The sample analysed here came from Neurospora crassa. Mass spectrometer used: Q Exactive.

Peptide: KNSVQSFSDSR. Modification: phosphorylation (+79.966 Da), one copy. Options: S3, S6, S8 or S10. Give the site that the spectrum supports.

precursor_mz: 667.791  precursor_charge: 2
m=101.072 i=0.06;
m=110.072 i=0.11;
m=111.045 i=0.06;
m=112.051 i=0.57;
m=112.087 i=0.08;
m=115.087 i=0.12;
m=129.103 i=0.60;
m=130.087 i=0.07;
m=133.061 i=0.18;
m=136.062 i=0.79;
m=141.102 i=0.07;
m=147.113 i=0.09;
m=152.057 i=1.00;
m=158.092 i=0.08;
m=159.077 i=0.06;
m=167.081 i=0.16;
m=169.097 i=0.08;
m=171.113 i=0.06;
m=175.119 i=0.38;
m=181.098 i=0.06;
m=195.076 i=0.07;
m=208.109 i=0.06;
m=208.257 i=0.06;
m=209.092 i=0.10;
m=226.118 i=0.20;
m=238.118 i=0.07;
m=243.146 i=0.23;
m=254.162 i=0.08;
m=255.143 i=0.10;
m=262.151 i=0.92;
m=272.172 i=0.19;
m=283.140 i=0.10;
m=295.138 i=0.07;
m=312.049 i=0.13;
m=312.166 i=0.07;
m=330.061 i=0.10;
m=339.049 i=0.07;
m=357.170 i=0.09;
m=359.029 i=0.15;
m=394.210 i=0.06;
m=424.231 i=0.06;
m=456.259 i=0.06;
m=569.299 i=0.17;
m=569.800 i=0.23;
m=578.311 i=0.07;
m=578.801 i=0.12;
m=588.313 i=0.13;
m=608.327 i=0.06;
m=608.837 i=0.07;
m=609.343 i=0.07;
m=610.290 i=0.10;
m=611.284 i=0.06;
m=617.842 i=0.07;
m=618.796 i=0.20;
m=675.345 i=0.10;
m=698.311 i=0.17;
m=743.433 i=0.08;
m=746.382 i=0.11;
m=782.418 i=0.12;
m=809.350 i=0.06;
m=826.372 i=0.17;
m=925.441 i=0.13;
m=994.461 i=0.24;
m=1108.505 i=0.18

Localization to S3 is in line with y6 at 698.311, y7 at 826.372 and y8 at 925.441; localization to S6 is not. The observation of y6 at 698.311, y7 at 826.372 and y8 at 925.441 is consistent with S3 and inconsistent with S8. Agreement with y2 at 262.151, y6 at 698.311 and y7 at 826.372 is found for S3 but not for S10. The modification lies on S3, hence KNS[Phospho]VQSFSDSR.

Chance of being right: 0.99
Fragment annotation:
101.072	immonium Q
112.087	immonium R-NH3
158.092	y1-NH3
175.119	y1
226.118	b2-NH3
243.146	b2
262.151	y2
312.166	b3-H3PO4
611.284	y5
698.311	y6
809.350	y7-NH3
826.372	y7
925.441	y8
994.461	y9-H3PO4
1108.505	y10-H3PO4